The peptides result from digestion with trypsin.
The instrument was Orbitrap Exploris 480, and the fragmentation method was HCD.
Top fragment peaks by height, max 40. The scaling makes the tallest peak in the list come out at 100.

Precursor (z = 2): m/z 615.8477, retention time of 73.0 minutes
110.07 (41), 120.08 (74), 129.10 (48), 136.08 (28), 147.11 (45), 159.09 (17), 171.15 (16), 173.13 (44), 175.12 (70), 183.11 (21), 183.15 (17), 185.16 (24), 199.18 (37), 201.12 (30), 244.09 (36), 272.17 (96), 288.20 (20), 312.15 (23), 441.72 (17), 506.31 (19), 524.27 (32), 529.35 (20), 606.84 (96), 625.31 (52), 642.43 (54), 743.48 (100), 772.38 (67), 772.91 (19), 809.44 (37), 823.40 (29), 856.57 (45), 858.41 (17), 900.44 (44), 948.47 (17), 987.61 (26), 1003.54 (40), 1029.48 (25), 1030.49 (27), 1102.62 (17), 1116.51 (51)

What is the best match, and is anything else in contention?
QDMLTLQIIR
Posterior probability: 99%

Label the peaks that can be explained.
* 175.12 = y1+
* 288.20 = y2+
* 529.35 = y4+
* 642.43 = y5+
* 743.48 = y6+
* 856.57 = y7+
* 987.61 = y8+
* 1102.62 = y9+
* 244.09 = b2+
* 606.84 = p-H2O++